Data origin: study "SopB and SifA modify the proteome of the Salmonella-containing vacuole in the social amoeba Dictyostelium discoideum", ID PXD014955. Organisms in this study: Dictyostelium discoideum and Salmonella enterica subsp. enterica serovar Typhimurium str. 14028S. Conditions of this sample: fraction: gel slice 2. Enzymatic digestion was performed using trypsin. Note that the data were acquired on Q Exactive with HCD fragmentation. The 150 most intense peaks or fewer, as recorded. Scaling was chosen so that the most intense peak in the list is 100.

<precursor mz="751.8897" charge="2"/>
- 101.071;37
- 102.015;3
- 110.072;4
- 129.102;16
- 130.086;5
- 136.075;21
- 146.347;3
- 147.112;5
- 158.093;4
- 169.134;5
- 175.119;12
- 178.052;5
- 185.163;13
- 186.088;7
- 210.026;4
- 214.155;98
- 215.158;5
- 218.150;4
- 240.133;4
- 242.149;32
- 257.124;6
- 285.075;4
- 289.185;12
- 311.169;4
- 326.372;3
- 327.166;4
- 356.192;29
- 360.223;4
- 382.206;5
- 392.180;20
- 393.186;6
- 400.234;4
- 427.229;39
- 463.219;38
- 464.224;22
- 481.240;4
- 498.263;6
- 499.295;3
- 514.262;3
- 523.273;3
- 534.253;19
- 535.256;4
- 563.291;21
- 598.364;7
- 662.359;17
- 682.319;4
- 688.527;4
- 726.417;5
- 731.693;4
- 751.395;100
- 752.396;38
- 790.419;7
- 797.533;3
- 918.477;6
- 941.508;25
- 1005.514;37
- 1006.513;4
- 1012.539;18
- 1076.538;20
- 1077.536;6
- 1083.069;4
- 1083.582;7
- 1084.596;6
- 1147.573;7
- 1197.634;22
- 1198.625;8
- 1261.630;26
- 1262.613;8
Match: (cam)-ALNAASQQVVAM(ox)AR - leaning
Peak annotations:
ion	m/z
y1	175.119
y5	563.291
y6	662.359
y7	790.419
y8	918.477
y9	1005.514
y10	1076.538
y11	1147.573
y12	1261.630
b2	242.149
b3	356.192
b4	427.229
b5	498.263
y1-NH3	158.093
y5-CH4SO	499.295
y6-CH4SO	598.364
y7-CH4SO	726.417
y9-CH4SO	941.508
y11-CH4SO	1083.582
b5-NH3	481.240
a1	101.071
a2	214.155
NA internal	186.088
QQ internal	257.124
a2 iso1	215.158
y9 iso1	1006.513
y10 iso1	1077.536